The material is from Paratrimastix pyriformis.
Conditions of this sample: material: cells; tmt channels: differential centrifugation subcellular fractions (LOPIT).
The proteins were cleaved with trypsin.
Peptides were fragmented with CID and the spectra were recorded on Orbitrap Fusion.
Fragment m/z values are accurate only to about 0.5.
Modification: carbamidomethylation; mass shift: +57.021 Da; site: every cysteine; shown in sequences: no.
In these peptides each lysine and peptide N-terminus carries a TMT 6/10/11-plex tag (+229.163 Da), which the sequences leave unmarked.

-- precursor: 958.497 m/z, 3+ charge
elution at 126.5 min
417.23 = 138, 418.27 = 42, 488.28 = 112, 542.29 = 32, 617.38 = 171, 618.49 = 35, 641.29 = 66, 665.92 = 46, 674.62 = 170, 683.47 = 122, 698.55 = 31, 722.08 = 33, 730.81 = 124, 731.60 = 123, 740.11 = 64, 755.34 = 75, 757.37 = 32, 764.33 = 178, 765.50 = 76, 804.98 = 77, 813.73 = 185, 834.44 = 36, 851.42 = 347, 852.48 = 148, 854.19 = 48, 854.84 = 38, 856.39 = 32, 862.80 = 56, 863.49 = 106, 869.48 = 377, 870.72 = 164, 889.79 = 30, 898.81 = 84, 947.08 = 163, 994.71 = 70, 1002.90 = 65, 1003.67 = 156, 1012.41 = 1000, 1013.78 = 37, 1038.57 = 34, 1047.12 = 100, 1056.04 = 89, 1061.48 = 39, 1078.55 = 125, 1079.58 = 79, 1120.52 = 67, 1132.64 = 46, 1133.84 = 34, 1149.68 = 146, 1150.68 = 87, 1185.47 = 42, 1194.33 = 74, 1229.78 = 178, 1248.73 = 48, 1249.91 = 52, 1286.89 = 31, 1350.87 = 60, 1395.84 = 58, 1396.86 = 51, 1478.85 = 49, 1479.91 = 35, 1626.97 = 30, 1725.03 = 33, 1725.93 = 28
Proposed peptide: SPQVNNPPSNTLFVANLSFEANQR
How sure: 99%
Formula: C123[13C]4H198N35[15N]O40 | Calculated monoisotopic mass: 2872.4671 Da | Explained intensity: 61% | Bond coverage: 13 of 23 | Protein match: Nucleolin S homeolog (PAPYR_8034, A0ABQ8UBH7) | Measured neutral mass: 2872.469 Da | Order taken from the database: S1-Q3, P7-T11, N16-L17, N22-R24
Peak assignments: 1012.41 b17++, 869.48 b6, 851.42 y7, 813.73 b13++, 764.33 y6, 617.38 y5, 1149.68 y10, 417.23 y3, 1078.55 y9, 730.81 b12-H2O++, 683.47 b11++, 488.28 y4, 1056.04 b18++, 898.81 b15++, 1079.58 y9 13C, 765.50 y6 13C, 641.29 b4, 740.11 b12++, 1395.84 y12, 1396.86 y12 13C, 1478.85 b12, 1248.73 y11, 418.27 y3 13C, 1061.48 y9-NH3, 834.44 y7-NH3, 1479.91 b12 13C, 618.49 y5 13C, 1725.03 b14, 542.29 b3, 698.55 y12++, 1725.93 b14 13C